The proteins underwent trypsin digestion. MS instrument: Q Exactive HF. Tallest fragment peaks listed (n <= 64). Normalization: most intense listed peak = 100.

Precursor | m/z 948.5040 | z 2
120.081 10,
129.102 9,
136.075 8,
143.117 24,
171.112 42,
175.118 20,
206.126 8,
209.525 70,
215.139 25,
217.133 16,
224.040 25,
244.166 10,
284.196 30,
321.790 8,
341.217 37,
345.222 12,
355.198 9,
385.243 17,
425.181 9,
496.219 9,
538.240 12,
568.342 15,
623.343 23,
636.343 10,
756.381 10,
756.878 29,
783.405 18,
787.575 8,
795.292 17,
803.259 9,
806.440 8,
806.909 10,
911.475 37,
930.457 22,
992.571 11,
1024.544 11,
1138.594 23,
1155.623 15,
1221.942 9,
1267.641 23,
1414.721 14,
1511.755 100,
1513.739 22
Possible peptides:
  AVLTPFENLQFYQAVR (99%)
Mods: none | Chemical formula: C89H134N22O24 | Monoisotopic mass: 1894.9941 Da | Precursor mass error: -0.4 ppm | Matched intensity: 52% | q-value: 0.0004 | Order taken from the database: A1-V2, Y12-Q13, A14-V15
Matched peaks:
immonium F	120.081
immonium Y	136.075
a2	143.117
b2	171.112
y1	175.118
LT internal	215.139
b3	284.196
y3	345.222
b4	385.243
y5	636.343
y12++	756.381
y6	783.405
y13++	806.909
y7	911.475
y8	1024.544
y9	1138.594
y10	1267.641
y11	1414.721
y12	1511.755